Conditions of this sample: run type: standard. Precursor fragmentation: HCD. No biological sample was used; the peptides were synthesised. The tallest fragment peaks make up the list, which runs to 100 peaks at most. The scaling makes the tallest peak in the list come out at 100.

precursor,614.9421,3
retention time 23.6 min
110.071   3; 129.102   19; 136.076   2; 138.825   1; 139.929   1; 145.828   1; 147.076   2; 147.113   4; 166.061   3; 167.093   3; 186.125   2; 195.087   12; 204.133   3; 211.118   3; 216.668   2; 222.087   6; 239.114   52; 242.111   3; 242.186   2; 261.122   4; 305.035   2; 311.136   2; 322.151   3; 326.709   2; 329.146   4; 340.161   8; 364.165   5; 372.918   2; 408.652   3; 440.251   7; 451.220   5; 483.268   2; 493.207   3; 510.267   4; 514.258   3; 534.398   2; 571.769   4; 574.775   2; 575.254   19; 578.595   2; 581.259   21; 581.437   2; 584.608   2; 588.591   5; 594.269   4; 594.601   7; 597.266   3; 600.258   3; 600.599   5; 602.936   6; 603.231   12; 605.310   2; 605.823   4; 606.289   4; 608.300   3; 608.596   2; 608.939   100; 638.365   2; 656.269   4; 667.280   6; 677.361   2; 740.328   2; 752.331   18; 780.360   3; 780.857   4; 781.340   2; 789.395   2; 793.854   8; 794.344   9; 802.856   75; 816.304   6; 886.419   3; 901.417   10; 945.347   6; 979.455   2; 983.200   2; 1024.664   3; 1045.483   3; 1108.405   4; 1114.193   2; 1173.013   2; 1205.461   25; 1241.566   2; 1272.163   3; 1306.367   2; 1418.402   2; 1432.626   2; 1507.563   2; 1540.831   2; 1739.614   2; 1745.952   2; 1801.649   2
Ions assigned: y1 = 147.113, y2 = 204.133, y3 = 364.165, y4 = 493.207, y5 = 656.269, y6 = 816.304, y6 2+ = 408.652, y7 = 945.347, y8 = 1108.405, y9 = 1205.461, y9 2+ = 603.231, y10 2+ = 667.280, y12 2+ = 752.331, y13 2+ = 802.856, y14 3+ = 581.259, b2 = 239.114, b3 = 340.161, b5 = 510.267, b6 = 638.365, b9 2+ = 514.258, b10 2+ = 594.269, b12 2+ = 740.328, y1-H2O = 129.102, y2-H2O = 186.125, y13-H2O 2+ = 793.854, y13-NH3 2+ = 794.344, b3-H2O = 322.151, a2 = 211.118, prec-H2O 3+ = 608.939, internal LK = 242.186, internal PY = 261.122, immonium H = 110.071, immonium Y = 136.076
Peptide matches:
#1 THTGLKPYEC(cam)YEC(cam)GK: 99%
Calculated monoisotopic mass: 1841.8077 Da | Precursor mass error: -1.7 ppm | Matched intensity: 68% | Precursor neutral mass: 1841.804 Da